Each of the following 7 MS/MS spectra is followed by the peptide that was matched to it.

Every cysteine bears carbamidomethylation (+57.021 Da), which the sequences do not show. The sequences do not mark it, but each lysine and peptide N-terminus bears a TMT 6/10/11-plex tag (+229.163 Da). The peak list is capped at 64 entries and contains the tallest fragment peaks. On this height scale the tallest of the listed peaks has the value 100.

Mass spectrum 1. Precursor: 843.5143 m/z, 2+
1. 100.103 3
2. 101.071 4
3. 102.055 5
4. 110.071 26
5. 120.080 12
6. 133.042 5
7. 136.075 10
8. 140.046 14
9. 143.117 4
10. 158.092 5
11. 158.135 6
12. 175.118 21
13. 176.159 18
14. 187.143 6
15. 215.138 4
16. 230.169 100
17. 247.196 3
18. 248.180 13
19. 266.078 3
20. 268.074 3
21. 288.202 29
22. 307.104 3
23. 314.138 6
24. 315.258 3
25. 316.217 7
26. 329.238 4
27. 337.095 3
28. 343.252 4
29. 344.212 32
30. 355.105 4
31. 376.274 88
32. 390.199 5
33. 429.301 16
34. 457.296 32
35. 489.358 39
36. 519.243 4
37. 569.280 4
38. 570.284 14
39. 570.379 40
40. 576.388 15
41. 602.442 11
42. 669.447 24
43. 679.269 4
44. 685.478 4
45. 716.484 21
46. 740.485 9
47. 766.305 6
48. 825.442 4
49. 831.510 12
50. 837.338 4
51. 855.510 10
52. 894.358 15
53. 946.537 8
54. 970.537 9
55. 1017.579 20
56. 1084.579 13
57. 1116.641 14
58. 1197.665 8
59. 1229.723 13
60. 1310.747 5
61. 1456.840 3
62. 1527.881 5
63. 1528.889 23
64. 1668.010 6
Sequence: NILVADDNILK
P(correct): 99%
Not ruled out: none
Molecular formula: C70[13C]8H134N16[15N]2O22
Calculated mass: 1685.0129 Da
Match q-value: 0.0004
Precursor neutral mass: 1685.014 Da
Residues whose order the peaks leave open: none
Interpreted peaks:
230.169 intact tag
376.274 y1
570.379 b3
489.358 y2
344.212 b1
457.296 b2
669.447 b4
716.484 y4
1017.579 y7
429.301 a2
1116.641 y8
1229.723 y9
1084.579 b8
831.510 y5
602.442 y3
855.510 b6
740.485 b5
970.537 b7
1197.665 b9
946.537 y6
316.217 a1
1310.747 b10

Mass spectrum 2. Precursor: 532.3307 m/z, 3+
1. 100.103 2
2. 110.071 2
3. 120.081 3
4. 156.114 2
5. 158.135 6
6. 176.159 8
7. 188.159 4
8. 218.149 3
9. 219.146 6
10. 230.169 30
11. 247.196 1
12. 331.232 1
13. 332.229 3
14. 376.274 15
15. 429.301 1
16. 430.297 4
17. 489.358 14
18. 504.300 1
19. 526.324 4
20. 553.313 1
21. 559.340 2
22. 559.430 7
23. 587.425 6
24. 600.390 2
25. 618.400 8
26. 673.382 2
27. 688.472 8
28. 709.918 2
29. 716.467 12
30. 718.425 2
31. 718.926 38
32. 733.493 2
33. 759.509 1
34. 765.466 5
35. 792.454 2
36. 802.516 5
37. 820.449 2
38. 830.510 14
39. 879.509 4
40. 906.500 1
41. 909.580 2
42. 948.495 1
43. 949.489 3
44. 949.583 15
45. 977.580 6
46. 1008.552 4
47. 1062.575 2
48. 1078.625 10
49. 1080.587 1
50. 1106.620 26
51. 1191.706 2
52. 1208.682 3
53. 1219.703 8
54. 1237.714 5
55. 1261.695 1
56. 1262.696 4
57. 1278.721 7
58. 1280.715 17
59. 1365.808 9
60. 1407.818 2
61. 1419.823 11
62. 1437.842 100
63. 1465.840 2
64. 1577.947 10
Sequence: KENFELK
P(correct): 99%
Not ruled out: none
Molecular formula: C65[13C]12H126N13[15N]3O19
Calculated mass: 1593.9699 Da
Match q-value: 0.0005
Precursor neutral mass: 1593.970 Da
Residues whose order the peaks leave open: none
Interpreted peaks:
230.169 intact tag
1106.620 b5
949.583 a4
376.274 y1
489.358 y2
830.510 b3
716.467 b2
1078.625 a5
688.472 a2
1219.703 b6
618.400 y3
559.430 a1
977.580 b4
587.425 b1
765.466 y4
802.516 a3
526.324 parent-H2O 3+
879.509 y5
1008.552 y6
120.081 F immonium
1191.706 a6
600.390 y3-H2O

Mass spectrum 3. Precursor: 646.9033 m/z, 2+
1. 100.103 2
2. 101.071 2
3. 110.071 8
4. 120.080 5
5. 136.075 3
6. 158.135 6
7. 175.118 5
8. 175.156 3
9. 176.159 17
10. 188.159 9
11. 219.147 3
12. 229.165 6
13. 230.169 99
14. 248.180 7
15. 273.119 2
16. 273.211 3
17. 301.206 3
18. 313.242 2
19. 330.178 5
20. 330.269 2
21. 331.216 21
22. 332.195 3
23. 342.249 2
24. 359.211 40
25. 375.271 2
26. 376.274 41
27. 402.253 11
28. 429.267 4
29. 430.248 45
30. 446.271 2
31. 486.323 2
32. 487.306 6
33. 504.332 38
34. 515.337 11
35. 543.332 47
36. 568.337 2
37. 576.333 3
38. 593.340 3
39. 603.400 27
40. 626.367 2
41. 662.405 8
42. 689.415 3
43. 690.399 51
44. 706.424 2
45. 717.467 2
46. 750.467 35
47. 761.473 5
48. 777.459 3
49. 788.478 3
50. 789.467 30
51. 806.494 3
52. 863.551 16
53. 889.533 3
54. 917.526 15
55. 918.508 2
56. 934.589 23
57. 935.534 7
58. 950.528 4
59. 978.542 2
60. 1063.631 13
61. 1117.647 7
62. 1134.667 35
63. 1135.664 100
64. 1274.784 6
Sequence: EALFVQK
P(correct): 99%
Not ruled out: none
Molecular formula: C55[13C]8H103N11[15N]2O15
Calculated mass: 1291.7906 Da
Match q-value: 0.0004
Precursor neutral mass: 1291.792 Da
Residues whose order the peaks leave open: none
Interpreted peaks:
230.169 intact tag
690.399 b4
543.332 b3
430.248 b2
376.274 y1
359.211 b1
504.332 y2
750.467 y4
789.467 b5
603.400 y3
934.589 y6
331.216 a1
863.551 y5
917.526 b6
402.253 a2
515.337 a3
662.405 a4
487.306 y2-NH3
120.080 F immonium
761.473 a5
332.195 int. ALF
889.533 a6
101.071 Q immonium
486.323 y2-H2O

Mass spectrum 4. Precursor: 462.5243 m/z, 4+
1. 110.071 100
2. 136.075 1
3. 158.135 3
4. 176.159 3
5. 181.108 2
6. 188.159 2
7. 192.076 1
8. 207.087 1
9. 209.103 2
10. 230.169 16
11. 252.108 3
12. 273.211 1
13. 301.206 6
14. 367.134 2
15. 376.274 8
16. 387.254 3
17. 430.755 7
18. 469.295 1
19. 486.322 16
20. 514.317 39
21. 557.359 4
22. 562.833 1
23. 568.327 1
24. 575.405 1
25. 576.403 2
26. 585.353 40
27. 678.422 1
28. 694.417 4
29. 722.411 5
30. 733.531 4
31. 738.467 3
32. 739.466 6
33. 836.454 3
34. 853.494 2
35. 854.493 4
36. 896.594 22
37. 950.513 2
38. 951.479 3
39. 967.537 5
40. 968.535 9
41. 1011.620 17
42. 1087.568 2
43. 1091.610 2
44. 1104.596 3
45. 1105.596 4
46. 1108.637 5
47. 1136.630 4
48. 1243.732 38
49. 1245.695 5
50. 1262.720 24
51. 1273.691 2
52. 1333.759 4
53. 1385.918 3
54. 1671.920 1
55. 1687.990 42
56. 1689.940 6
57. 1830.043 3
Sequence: ANVAHNDYKK
P(correct): 99%
Not ruled out: none
Molecular formula: C74[13C]12H138N19[15N]3O22
Calculated mass: 1846.0670 Da
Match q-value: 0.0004
Precursor neutral mass: 1846.068 Da
Residues whose order the peaks leave open: N2-V3
Interpreted peaks:
110.071 H immonium
585.353 b4
514.317 b3
1262.720 y6
896.594 y3
1011.620 y4
486.322 a3
230.169 intact tag
376.274 y1
301.206 b1
1108.637 y5-NH3
1245.695 y6-NH3
722.411 b5
557.359 a4
1333.759 y7
733.531 y2
694.417 a5
252.108 int. HN
951.479 b7
836.454 b6
387.254 a2
209.103 int. AH
181.108 int. AH-CO
367.134 int. HND
273.211 a1
568.327 b4-NH3
136.075 Y immonium

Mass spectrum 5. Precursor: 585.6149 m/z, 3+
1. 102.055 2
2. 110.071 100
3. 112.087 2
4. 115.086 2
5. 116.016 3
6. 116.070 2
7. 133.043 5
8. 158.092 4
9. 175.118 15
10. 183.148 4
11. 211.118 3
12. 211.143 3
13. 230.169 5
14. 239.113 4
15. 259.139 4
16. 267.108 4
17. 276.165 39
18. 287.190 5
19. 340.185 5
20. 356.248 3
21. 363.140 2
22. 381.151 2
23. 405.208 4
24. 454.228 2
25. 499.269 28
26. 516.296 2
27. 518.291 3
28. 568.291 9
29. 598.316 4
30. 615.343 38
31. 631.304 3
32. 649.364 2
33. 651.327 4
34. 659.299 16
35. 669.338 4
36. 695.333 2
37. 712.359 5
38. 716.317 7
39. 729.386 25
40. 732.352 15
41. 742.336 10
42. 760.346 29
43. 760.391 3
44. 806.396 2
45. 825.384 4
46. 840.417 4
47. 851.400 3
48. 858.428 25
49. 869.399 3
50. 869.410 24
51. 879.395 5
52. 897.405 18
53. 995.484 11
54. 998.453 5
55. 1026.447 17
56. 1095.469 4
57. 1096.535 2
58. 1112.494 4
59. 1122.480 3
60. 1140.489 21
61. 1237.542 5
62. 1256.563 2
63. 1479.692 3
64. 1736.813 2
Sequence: GPDCTHENPLETR
P(correct): 99%
Not ruled out: none
Molecular formula: C69[13C]4H116N21[15N]O26S
Calculated mass: 1753.8256 Da
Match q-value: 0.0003
Precursor neutral mass: 1753.823 Da
Residues whose order the peaks leave open: P2-D3
Interpreted peaks:
110.071 H immonium
276.165 y2
615.343 y5
760.346 b5
499.269 b3
729.386 y6
858.428 y7
869.410 a6
1140.489 b8
897.405 b6
1026.447 b7
659.299 b4
175.118 y1
732.352 a5
995.484 y8
742.336 b5-H2O
998.453 a7
287.190 b1
133.043 C(cam) immonium
1237.542 b9
879.395 b6-H2O
230.169 intact tag
712.359 y6-NH3
340.185 int. PLE
239.113 int. TH
158.092 y1-NH3
183.148 int. PL-CO
405.208 y3
1112.494 a8
259.139 y2-NH3
267.108 int. HE
840.417 y7-H2O
598.316 y5-NH3
518.291 y4
211.143 int. PL
211.118 int. TH-CO
631.304 a4
1122.480 b8-H2O
356.248 a2
363.140 int. HEN-H2O
112.087 R-NH3 immonium
1256.563 y10
381.151 int. HEN
102.055 E immonium
1096.535 y9
454.228 int. ENPL

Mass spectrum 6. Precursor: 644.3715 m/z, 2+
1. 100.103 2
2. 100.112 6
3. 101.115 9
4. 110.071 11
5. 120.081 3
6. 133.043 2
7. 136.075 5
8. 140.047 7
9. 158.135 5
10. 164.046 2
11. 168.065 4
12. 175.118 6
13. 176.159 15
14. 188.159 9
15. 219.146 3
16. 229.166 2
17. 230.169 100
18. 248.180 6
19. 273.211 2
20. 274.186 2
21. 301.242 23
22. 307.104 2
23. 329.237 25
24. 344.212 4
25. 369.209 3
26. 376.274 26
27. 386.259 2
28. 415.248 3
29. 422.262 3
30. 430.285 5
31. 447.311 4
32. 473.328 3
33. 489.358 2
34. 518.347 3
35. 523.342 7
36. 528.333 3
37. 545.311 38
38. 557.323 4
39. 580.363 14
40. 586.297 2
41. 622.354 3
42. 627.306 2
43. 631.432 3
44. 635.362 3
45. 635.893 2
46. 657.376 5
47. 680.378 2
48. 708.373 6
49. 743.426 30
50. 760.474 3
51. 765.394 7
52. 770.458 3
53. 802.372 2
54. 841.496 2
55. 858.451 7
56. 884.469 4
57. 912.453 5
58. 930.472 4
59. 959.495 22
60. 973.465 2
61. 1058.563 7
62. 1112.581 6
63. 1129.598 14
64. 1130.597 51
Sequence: VTDYGFK
P(correct): 99%
Not ruled out: none
Molecular formula: C55[13C]8H96N10[15N]2O16
Calculated mass: 1286.7276 Da
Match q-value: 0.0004
Precursor neutral mass: 1286.728 Da
Residues whose order the peaks leave open: none
Interpreted peaks:
230.169 intact tag
545.311 b3
743.426 y4
376.274 y1
329.237 b1
301.242 a1
959.495 y6
580.363 y3
765.394 b5
523.342 y2
858.451 y5
708.373 b4
136.075 Y immonium
430.285 b2
120.081 F immonium
635.362 parent-H2O 2+
680.378 a4

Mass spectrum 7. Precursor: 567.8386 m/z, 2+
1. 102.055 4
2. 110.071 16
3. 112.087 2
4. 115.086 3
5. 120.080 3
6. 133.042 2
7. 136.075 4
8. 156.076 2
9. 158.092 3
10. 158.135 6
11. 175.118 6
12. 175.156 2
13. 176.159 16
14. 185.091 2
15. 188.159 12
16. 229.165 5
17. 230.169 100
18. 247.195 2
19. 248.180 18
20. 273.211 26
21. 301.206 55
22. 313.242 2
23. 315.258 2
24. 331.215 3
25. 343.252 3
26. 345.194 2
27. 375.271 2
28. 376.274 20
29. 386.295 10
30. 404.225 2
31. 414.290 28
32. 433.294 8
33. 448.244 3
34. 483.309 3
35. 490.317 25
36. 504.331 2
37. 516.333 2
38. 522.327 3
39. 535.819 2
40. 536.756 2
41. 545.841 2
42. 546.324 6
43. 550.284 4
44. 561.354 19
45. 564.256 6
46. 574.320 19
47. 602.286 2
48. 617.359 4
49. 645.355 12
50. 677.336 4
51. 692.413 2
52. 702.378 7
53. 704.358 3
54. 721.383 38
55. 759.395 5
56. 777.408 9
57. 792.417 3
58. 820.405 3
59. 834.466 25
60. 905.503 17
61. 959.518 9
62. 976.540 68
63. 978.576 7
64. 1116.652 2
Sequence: AICAGGK
P(correct): 99%
Not ruled out: none
Molecular formula: C43[13C]8H89N11[15N]2O13S
Calculated mass: 1133.6633 Da
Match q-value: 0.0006
Precursor neutral mass: 1133.663 Da
Residues whose order the peaks leave open: none
Interpreted peaks:
230.169 intact tag
301.206 b1
721.383 y5
414.290 b2
273.211 a1
834.466 y6
490.317 y3
376.274 y1
574.320 b3
561.354 y4
645.355 b4
386.295 a2
433.294 y2
702.378 b5
546.324 a3
759.395 b6
617.359 a4
704.358 y5-NH3
133.042 C(cam) immonium

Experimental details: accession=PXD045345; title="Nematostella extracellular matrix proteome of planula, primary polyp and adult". Origin (species): Nematostella vectensis. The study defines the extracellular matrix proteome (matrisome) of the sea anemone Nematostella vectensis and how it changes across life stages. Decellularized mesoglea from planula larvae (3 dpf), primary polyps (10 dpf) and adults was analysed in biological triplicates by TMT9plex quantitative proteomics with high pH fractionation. Mesoglea decellularized with N-lauryl-sarcosinate and water washes; proteins solubilized in 1 M DTT at 90 °C, TCA precipitated, SP3 trypsin digestion, TMT10plex labelling pooled as TMT9plex, offline high pH RP fractionation, LC-MS/MS on Q Exactive. Protein cleavage by trypsin. Acquisition was done on Q Exactive.